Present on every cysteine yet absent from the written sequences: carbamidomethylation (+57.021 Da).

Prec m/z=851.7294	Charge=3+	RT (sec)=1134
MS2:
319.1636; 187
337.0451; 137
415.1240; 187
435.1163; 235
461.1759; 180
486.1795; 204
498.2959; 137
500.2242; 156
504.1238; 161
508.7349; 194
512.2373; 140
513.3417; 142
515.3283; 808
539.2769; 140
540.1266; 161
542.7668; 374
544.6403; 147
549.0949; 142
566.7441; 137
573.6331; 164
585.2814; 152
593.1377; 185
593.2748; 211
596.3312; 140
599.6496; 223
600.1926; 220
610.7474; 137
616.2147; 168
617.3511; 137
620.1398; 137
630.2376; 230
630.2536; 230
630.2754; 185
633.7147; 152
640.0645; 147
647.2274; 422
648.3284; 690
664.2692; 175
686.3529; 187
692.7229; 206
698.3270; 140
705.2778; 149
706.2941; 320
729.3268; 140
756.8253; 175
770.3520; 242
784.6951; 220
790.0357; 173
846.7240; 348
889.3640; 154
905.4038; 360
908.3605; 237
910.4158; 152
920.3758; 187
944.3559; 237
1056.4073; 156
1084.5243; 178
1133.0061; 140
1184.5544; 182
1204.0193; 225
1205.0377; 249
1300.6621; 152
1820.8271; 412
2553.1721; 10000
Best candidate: SVEQSCRPGEEPLCAHSNAPTVK
Match probability: 60%
Could also be: other (40%)
Neutral mass: 2552.166 Da
Annotation:
515.33 y5
1084.52 y10
542.77 y10^2
630.28 b11^2
498.30 y5-17
910.42 b16-18^2

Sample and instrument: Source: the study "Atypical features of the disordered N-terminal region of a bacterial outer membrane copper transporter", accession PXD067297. Sample species: Caulobacter vibrioides NA1000. The peptides result from digestion with trypsin. Spectra from timsTOF Pro.